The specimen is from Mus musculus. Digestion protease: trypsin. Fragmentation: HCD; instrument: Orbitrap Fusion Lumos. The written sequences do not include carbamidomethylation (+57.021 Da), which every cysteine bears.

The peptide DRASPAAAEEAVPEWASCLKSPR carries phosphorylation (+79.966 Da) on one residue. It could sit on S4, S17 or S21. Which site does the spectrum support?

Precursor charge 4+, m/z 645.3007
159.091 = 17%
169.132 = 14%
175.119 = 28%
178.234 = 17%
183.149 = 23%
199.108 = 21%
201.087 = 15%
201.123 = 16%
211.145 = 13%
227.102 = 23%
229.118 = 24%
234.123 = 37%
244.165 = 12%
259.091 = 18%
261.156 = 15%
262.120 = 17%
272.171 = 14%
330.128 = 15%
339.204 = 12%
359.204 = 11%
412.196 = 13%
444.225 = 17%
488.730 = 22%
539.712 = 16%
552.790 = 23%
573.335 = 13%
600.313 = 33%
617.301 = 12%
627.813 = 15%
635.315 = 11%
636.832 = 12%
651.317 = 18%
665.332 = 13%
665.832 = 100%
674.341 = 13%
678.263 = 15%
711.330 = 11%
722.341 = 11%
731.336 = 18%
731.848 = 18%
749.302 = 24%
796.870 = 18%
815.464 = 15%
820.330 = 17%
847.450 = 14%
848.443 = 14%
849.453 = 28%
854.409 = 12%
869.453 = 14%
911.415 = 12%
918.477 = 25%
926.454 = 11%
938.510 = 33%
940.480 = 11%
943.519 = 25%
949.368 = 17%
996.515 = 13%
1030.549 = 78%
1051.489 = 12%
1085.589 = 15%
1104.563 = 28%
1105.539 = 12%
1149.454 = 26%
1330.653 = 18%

y11++ at 665.832, y9 at 1104.563 and b11 at 1149.454 can be matched with the modification on S4, but not with it on S17. It is S4, and not S21, that fits y11++ at 665.832, y9 at 1104.563 and b11 at 1149.454. Modification site S4, peptide DRAS[+79.9663]PAAAEEAVPEWASCLKSPR.

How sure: 99%
Ion assignments:
| m/z | ion |
|---|---|
| 159.09 | imm W |
| 175.12 | y1 |
| 272.17 | y2 |
| 330.13 | AEE internal |
| 359.20 | y3 |
| 412.20 | b4-H3PO4 |
| 444.23 | y11+++ |
| 539.71 | b10++ |
| 552.79 | y9++ |
| 617.30 | y10++ |
| 651.32 | b7-H3PO4 |
| 665.83 | y11++ |
| 678.26 | b6 |
| 749.30 | b7 |
| 820.33 | b8 |
| 847.45 | y7 |
| 918.48 | y8 |
| 949.37 | b9 |
| 1051.49 | b11-H3PO4 |
| 1104.56 | y9 |
| 1149.45 | b11 |
| 1330.65 | y11 |